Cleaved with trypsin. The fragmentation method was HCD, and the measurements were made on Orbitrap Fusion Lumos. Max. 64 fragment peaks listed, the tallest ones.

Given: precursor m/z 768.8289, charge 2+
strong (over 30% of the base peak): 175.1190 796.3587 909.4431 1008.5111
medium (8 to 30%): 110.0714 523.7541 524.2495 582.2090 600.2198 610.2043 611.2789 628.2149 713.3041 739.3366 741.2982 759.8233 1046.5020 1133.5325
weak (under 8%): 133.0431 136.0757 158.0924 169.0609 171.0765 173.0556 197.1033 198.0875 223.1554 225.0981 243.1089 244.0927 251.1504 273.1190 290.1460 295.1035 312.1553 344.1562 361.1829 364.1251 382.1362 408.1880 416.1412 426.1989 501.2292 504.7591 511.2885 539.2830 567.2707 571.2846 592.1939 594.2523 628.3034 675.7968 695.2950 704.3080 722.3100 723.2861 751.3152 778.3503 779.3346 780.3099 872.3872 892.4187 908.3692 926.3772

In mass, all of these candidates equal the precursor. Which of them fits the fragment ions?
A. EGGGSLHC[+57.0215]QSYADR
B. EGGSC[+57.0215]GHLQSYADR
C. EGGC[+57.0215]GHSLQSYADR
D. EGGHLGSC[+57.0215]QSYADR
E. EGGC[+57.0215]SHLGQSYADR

Best fit: E
Matches (b and y ions) = 11 for A, 12 for B, 12 for C, 10 for D and 18 for E.

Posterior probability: 0.99
Peak labels: 110.0714 -> Imm-H, 133.0431 -> Imm-C(cam), 136.0757 -> Imm-Y, 158.0924 -> y1-NH3, 169.0609 -> b2-H2O, 175.1190 -> y1, 197.1033 -> SH-CO internal, 223.1554 -> HL-CO internal, 225.0981 -> SH internal, 244.0927 -> b3, 251.1504 -> HL internal, 273.1190 -> y2-NH3, 290.1460 -> y2, 344.1562 -> y3-NH3, 361.1829 -> y3, 523.7541 -> y9²⁺, 524.2495 -> y4, 567.2707 -> y10²⁺, 594.2523 -> y5-NH3, 600.2198 -> a6, 610.2043 -> b6-H2O, 611.2789 -> y5, 628.2149 -> b6, 675.7968 -> y12²⁺, 695.2950 -> y13-H2O²⁺, 704.3080 -> y13²⁺, 713.3041 -> a7, 722.3100 -> y6-NH3, 723.2861 -> b7-H2O, 739.3366 -> y6, 741.2982 -> b7, 759.8233 -> prec-H2O²⁺, 778.3503 -> y7-H2O, 779.3346 -> y7-NH3, 780.3099 -> b8-H2O, 796.3587 -> y7, 892.4187 -> y8-NH3, 908.3692 -> b9-H2O, 909.4431 -> y8, 926.3772 -> b9, 1046.5020 -> y9, 1133.5325 -> y10